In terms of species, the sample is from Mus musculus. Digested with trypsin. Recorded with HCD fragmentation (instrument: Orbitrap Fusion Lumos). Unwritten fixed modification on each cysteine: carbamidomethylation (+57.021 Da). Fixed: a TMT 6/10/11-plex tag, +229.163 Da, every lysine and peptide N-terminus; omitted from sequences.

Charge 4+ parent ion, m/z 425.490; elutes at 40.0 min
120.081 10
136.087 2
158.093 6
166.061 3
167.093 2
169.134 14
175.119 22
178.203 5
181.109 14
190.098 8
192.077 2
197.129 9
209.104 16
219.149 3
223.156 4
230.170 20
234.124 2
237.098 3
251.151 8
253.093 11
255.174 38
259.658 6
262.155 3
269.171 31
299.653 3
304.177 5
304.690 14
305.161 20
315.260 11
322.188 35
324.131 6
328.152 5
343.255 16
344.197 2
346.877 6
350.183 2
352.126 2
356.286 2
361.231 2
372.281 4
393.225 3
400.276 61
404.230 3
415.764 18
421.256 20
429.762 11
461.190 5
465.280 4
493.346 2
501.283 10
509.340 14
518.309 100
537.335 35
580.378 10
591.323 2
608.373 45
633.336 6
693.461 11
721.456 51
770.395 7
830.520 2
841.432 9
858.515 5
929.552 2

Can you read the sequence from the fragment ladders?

The precursor is at m/z 425.490, its charge is 4+, and its neutral mass is 1697.931 Da.

The y-ion series, read from the C-terminus, with a start of 19.018 (water plus a proton):
y1 175.119: +156.101 = R
y2 322.188: +147.069 = F
y3 421.256: +99.068 = V
y4 518.309: +97.053 = P
y5 633.336: +115.027 = D
y6 770.395: +137.059 = H
y7 841.432: +71.037 = A
What remains between the final y ion and the whole peptide (MH+)? 857.51 = a gap that this step does not resolve

b-ion ladder, read starting at the N-terminus, from a single proton (1.007):
b1 343.255: +342.248 = L/I with the terminal +229.16
b2 400.276: +57.021 = G
b3 537.335: +137.059 = H
b4 608.373: +71.038 = A
b5 721.456: +113.083 = L/I
b6 858.515: +137.059 = H
b7 929.552: +71.037 = A

The matched sequence, IGHALHAHDPVFR, has a theoretical mass of 1697.932 Da. The ladders do not distinguish L from I.

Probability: 0.99
Fragment matches:
mz,ion
120.081,imm F
158.093,y1-NH3
169.134,internal PV-CO
175.119,y1
181.109,internal HA-CO
197.129,internal PV
209.104,internal HA
223.156,internal LH-CO
230.170,cleaved tag
251.151,internal LH
253.093,internal HD
259.658,y4²⁺
269.171,b3²⁺
304.177,y2-H2O
304.690,b4²⁺
305.161,y2-NH3
315.260,a1
322.188,y2
324.131,internal AHD
343.255,b1
344.197,internal PVF
361.231,b5²⁺
372.281,a2
393.225,internal ALHA
400.276,b2
404.230,y3-NH3
421.256,y3
429.762,b6²⁺
461.190,internal HAHD
465.280,b7²⁺
501.283,y4-NH3
509.340,a3
518.309,y4
537.335,b3
580.378,a4
591.323,b9²⁺
608.373,b4
633.336,y5
693.461,a5
721.456,b5
770.395,y6
830.520,a6
841.432,y7
858.515,b6
929.552,b7